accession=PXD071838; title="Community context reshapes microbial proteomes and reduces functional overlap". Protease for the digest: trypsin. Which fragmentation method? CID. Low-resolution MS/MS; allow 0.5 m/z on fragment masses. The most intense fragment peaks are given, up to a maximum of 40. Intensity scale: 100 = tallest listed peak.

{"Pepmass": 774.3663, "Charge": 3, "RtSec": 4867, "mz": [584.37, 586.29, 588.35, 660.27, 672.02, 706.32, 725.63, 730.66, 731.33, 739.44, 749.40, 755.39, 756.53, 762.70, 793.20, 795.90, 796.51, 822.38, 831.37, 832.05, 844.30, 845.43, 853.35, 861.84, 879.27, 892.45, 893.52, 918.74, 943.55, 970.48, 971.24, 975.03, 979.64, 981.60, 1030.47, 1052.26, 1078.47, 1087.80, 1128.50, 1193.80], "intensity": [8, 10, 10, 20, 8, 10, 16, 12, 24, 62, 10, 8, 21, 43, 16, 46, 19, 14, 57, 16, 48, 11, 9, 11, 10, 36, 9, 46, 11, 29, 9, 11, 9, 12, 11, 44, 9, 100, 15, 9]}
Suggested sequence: GSLDESGFVSTIGQVIADYYAE 0.90
Molecular formula: C103H153N23O38 | Precursor error: +1.0 ppm | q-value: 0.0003 | Protein match: Raffinose/stachyose/melibiose transport system substrate-binding protein (SAMN02745229_01877, A0A1M5Z072) | Residues whose order the peaks leave open: G1-V9, S10-I12, G13-Q14, D18-Y19
Marked peaks: b12-H2O(2+) 588.35, y5 660.27, y6 731.33, b15(2+) 739.44, b16(2+) 795.90, b17(2+) 831.37, y7 844.30, y7 isotope 845.43, b9 892.45, b9 isotope 893.52, y8 943.55, b19(2+) 970.48, b20(2+) 1052.26, b21(2+) 1087.80, y10 1128.50